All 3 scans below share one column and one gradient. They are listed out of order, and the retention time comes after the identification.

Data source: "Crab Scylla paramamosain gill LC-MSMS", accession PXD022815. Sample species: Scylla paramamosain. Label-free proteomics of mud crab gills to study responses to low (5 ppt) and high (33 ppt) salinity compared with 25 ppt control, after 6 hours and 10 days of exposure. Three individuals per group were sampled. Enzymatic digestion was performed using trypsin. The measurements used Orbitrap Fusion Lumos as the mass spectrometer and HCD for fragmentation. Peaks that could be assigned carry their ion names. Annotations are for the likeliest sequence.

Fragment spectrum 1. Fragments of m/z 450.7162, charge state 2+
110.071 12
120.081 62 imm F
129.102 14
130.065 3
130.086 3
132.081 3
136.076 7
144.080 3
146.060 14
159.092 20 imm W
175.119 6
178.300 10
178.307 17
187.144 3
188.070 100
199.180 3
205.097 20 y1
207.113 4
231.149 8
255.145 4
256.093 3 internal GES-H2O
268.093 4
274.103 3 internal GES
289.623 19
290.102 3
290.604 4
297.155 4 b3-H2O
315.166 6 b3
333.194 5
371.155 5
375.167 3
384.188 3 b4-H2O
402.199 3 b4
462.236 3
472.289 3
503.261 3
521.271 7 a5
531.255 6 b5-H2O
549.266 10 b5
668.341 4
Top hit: KGESFFW
Confidence in the match: very strong, 98%
Eluted at 40.3 min

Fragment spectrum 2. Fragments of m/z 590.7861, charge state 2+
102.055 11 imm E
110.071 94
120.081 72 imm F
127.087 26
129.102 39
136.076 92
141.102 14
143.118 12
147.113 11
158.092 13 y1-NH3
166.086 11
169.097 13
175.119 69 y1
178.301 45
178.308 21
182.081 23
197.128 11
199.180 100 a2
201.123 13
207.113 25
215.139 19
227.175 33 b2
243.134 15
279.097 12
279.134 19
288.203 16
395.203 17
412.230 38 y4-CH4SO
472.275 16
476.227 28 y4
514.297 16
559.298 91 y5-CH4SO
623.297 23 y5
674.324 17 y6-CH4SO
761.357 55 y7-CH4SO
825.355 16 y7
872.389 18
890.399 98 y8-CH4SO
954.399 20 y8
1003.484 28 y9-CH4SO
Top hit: ILESDFPGM[Oxidation]R
Confidence in the match: very strong, 98%
Eluted at 27.2 min

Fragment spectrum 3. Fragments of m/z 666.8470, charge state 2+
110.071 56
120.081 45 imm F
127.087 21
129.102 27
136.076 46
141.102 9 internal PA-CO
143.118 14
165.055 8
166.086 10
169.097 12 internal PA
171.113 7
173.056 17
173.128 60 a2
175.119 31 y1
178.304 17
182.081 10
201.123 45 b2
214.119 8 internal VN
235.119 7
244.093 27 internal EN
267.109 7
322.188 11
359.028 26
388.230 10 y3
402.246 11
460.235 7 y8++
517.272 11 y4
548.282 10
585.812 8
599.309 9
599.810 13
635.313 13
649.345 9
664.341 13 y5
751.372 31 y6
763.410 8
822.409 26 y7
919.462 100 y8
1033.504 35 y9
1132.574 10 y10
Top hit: SLVNPASFENVR
Confidence in the match: very strong, 99%
Eluted at 36.0 min